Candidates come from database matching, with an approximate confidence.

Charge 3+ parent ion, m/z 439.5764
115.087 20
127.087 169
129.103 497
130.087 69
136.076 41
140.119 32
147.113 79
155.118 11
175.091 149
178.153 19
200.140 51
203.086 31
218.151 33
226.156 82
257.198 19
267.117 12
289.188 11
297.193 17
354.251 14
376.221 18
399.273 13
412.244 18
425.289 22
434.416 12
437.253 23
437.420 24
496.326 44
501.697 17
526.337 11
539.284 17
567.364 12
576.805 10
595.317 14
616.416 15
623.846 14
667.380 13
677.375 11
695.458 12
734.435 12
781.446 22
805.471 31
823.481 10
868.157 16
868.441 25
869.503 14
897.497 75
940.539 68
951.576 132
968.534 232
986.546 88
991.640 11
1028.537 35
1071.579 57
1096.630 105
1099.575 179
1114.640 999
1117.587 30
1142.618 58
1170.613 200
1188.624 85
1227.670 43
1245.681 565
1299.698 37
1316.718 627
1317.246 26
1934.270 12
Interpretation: AMYKRKYSAAK
ID confidence: very high
Mods: none | Monoisotopic mass: 1315.7071 Da | Precursor mass error: +0.2 ppm | Explained intensity: 75% | Backbone bonds with an ion: 10 of 10 | Neutral mass: 1315.707 Da | Order not fixed by the main ion series: none
Annotation:
y1-H2O	129.10
y1-NH3	130.09
Imm-Y	136.08
y1	147.11
a2	175.09
y2-H2O	200.14
b2	203.09
y2	218.15
y3	289.19
y4	376.22
y7(2+)	412.24
y5	539.28
b10-H2O(2+)	576.81
y6	667.38
y7-H2O	805.47
y7	823.48
y8	951.58
b8	1028.54
a9	1071.58
y9-H2O	1096.63
b9	1099.58
y9	1114.64
a10	1142.62
b10	1170.61
y10-H2O	1227.67
y10	1245.68
precursor	1316.72

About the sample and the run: Sample organism: Homo sapiens. Enzyme field: none; sample not digested. Acquisition was done on Q Exactive HF.